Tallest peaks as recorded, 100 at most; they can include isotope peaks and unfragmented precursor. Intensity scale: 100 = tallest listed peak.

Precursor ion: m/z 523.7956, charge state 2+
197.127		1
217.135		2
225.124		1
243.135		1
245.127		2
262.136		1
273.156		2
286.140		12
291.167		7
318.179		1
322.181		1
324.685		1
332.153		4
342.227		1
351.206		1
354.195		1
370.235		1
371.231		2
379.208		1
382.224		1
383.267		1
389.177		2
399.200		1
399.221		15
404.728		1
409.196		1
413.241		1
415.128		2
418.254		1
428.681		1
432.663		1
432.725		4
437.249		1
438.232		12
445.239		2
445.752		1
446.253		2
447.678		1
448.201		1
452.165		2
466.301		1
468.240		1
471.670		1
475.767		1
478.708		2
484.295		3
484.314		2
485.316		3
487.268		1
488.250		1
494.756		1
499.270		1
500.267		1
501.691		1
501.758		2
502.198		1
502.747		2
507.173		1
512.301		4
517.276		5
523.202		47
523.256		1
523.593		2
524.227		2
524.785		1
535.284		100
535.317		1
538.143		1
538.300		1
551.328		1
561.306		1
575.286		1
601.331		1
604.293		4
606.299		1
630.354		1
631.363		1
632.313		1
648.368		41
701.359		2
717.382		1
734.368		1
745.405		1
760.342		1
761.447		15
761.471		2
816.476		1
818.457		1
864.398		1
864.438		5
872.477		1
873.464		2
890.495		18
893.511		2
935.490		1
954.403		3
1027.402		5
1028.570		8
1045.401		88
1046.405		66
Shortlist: {"GVELIPFSGK": "50%", "GVELLPFSGK": "50%"}
Leucine and isoleucine cannot be told apart here.
Measured neutral mass: 1045.577 Da
Fragment matches, assuming the first: y(3) 291.167; y(4) 438.232; y(5) 535.284; y(6) 648.368; y(6)^2+ 324.685; y(7) 761.447; y(8) 890.495; y(8)^2+ 445.752; b(3) 286.140; b(4) 399.221; b(5) 512.301; y(3)-H2O 273.156; y(5)-H2O 517.276; y(6)-H2O 630.354; y(8)-H2O 872.477; y(8)-NH3 873.464; internal EL-H2O 225.124; internal EL 243.135; internal PF 245.127; internal PFSG 389.177; internal IPFS 445.239

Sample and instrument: The sample was sourced from Akkermansia muciniphila ATCC BAA-835. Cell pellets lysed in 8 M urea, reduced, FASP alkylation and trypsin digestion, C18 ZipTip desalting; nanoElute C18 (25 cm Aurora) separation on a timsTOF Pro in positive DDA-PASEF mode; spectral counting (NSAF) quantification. Peptides were produced with trypsin as the protease. Tandem mass spectra were obtained on timsTOF Pro.